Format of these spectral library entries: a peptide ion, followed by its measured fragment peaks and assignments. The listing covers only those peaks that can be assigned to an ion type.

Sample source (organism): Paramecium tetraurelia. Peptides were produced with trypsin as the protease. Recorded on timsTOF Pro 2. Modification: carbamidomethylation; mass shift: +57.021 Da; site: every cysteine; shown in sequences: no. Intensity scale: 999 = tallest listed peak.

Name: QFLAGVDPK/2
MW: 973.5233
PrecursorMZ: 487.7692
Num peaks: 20
101.071 99 a1
120.081 245 immonium F
129.102 205 y1-H2O
130.087 105 y1-NH3
147.113 184 y1
226.154 119 y2-H2O
228.135 31 internal AGV
244.166 999 y2
248.139 100 a2
258.123 55 b2-H2O
276.134 105 b2
343.158 44 internal AGVD
371.207 51 b3-H2O
372.192 128 b3-NH3
442.241 47 b4-H2O
515.282 204 y5
586.321 247 y6
598.340 37 b6-H2O
699.400 74 y7
713.364 423 b7-H2O
Conf.: 0.98

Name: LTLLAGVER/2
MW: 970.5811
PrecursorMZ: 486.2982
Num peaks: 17
72.081 50 immonium V
74.061 23 immonium T
86.097 897 immonium L/I
175.118 151 y1
187.144 371 a2
197.128 252 b2-H2O
199.180 172 internal LL-CO
215.139 261 b2
227.175 34 internal LL
287.134 29 y2-NH3
310.212 369 b3-H2O
328.221 32 b3
460.251 387 y4
531.287 999 y5
644.370 665 y6
757.454 608 y7
858.500 162 y8
Conf.: 0.99

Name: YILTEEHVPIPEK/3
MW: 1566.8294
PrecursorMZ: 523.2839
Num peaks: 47
110.071 60 immonium H
129.102 70 y1-H2O
130.086 68 y1-NH3
136.075 999 immonium Y
147.112 159 y1
183.148 19 internal PI-CO
187.144 47 internal LT-CO
197.128 43 internal VP
199.107 41 internal PE-CO
199.180 37 internal IL-CO
203.102 15 internal TE-CO
209.139 16 internal HV-CO
211.143 16 internal PI
215.138 45 internal LT
227.102 126 internal PE
227.175 21 internal IL
231.095 25 internal TE
237.134 33 internal HV
249.159 984 a2
258.144 41 y2-H2O
259.091 13 internal EE
267.108 23 internal EH
276.155 54 y2
277.154 175 b2
355.196 55 y3-H2O
360.139 13 internal TEE
366.176 36 internal EHV
373.207 882 y3
378.138 14 internal EEH-H2O
396.150 31 internal EEH
410.238 21 y7²⁺
437.237 12 internal PIPE
447.270 14 internal HVPI
473.222 17 internal LTEE
486.288 25 y4
495.217 40 internal EEHV
497.197 59 internal TEEH
530.276 24 y9-H2O²⁺
583.345 381 y5
682.414 109 y6
819.470 101 y7
948.510 110 y8
1077.552 129 y9
1178.602 294 y10
1273.671 71 y11-H2O
1291.684 390 y11
1404.775 43 y12
Conf.: 0.99